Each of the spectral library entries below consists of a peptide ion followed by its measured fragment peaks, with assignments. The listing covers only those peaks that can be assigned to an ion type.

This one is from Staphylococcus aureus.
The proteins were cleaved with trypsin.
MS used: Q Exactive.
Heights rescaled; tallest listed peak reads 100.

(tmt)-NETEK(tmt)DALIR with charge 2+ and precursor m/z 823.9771
175.119 66 y1
230.170 47 intact tag
271.176 6 y2-NH3
288.203 8 y2
344.213 16 b1
401.287 6 y3
445.261 8 a2
473.256 19 b2
574.303 5 b3
703.344 11 b4
814.973 24 parent-H2O^2
944.609 13 y6
1060.604 8 b5
1073.651 5 y7
1174.707 14 y8
1175.630 100 b6
1246.668 28 b7
1303.741 12 y9
1331.754 15 a8
1359.752 52 b8
1444.835 7 a9
1472.835 21 b9
Probability: 99%

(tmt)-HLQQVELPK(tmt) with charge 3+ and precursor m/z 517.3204
101.071 20 imm(Q)
102.055 3 imm(E)
110.071 2 imm(H)
211.108 3 int(VE-H2O)
229.118 3 int(VE)
230.170 21 intact tag
242.150 2 int(LQ)
339.234 4 a1
367.229 28 b1
376.275 24 y1
452.318 3 a2
473.328 100 y2
480.313 25 b2
580.376 11 a3
586.412 9 y3
608.371 59 b3
697.444 4 y4-H2O
708.434 12 a4
715.454 9 y4
719.403 8 b4-NH3
736.430 53 b4
807.502 5 a5
814.523 3 y5
818.471 2 b5-NH3
835.498 8 b5
947.515 2 b6-NH3
964.540 7 b6
Probability: 99%

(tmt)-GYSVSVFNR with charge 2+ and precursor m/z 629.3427
112.087 18 imm(R-NH3)
120.081 68 imm(F)
136.076 9 imm(Y)
158.092 17 y1-NH3
175.119 83 y1
230.170 48 intact tag
259.197 8 a1
262.118 10 int(FN)
272.135 31 y2-NH3
287.191 24 b1
289.162 8 y2
419.204 16 y3-NH3
422.260 18 a2
436.230 9 y3
450.255 18 b2
537.287 35 b3
605.306 10 y5-NH3
608.360 16 a4
622.330 16 y5
636.355 38 b4
695.392 8 a5
705.376 46 b5-H2O
721.397 9 y6
723.386 100 b5
794.460 17 a6
804.444 26 b6-H2O
808.430 23 y7
822.455 55 b6
969.524 21 b7
971.494 16 y8
Probability: 99%

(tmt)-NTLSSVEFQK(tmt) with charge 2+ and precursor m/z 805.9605
230.170 100 intact tag
316.218 12 a1
344.213 36 b1
376.275 41 y1
417.266 17 a2
445.260 38 b2
486.323 5 y2-H2O
504.334 21 y2
530.350 10 a3
558.344 24 b3
645.376 20 b4
651.402 30 y3
704.414 5 a5
714.398 10 b5-H2O
732.408 25 b5
780.444 22 y4
803.477 6 a6
813.466 8 b6-H2O
831.476 14 b6
879.513 7 y5
960.518 25 b7
966.545 11 y6
1053.577 19 y7
1107.589 8 b8
1166.660 7 y8
1235.648 5 b9
1267.709 6 y9
Probability: 99%

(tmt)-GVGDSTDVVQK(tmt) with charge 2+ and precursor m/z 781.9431
230.170 85 intact tag
259.197 5 a1
287.191 25 b1
358.265 23 a2
376.276 49 y1
386.260 24 b2
443.281 9 b3
486.324 8 y2-H2O
504.334 50 y2
558.308 92 b4
603.402 36 y3
645.340 9 b5
702.471 49 y4
817.498 11 y5
861.414 100 b7
918.545 9 y6
932.487 5 a8
960.483 46 b8
1005.578 52 y7
1031.559 5 a9
1059.552 38 b9
1120.604 6 y8
1159.616 5 y9-H2O
1177.626 22 y9
1187.610 20 b10
1276.693 7 y10
Probability: 99%

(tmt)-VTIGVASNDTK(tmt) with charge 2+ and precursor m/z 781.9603
230.170 100 intact tag
301.243 43 a1
329.238 60 b1
376.275 26 y1
402.291 5 a2
412.275 6 b2-H2O
430.286 59 b2
477.323 93 y2
515.375 13 a3
525.359 9 b3-H2O
543.370 29 b3
592.350 12 y3
600.391 48 b4
671.464 13 a5
699.459 36 b5
706.392 12 y4
770.497 21 b6
793.424 30 y5
857.527 7 b7
864.462 41 y6
963.529 12 y7
971.570 5 b8
1020.551 53 y8
1086.598 35 b9
1133.635 20 y9
1187.647 4 b10
1216.672 4 y10-H2O
1234.683 46 y10
Probability: 99%